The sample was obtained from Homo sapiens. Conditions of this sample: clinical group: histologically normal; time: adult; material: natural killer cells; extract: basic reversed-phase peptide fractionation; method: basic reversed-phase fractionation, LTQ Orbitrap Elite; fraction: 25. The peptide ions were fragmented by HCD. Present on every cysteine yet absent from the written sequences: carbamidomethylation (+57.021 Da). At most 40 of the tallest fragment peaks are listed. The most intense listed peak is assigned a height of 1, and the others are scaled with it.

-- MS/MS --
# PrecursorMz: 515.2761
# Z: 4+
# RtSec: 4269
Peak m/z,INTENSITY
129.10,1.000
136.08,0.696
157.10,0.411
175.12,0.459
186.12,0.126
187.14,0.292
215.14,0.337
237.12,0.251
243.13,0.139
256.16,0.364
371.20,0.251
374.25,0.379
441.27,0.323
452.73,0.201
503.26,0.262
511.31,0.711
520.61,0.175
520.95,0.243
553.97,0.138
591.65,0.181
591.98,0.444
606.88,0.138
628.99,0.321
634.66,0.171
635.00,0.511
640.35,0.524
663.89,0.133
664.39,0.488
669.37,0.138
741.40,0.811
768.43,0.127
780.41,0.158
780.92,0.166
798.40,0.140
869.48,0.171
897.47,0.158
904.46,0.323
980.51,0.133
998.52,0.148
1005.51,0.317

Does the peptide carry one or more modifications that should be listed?
Yes (carbamylation on the N-terminus).

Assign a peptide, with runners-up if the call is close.
(+43.01)-LENVIRDAVTYTEHAKR
Conf.: firm, 99%

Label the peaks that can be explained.
129.10 [a1], 741.40 [y6], 511.31 [y4], 136.08 [Imm-Y], 640.35 [y5], 175.12 [y1], 157.10 [b1], 374.25 [y3], 256.16 [y4^2], 904.46 [y7], 1005.51 [y8], 503.26 [y8^2], 371.20 [y6^2], 520.95 [y13^3 M+1], 452.73 [y7^2], 591.65 [y15^3], 520.61 [y13^3], 634.66 [y16^3], 780.92 [y13^2 M+1], 780.41 [y13^2], 768.43 [b6]

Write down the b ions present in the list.
b1 and b6.

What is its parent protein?
Histone H4 (H4C1, P62805), residues 63 to 79.

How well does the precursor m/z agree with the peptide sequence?
theoretical_mz=515.2736; error=+4.8 ppm.

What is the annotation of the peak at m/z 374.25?
m/z: 374.25 | Ion: y3 | Description: the last 3 residues (AKR), charge 1+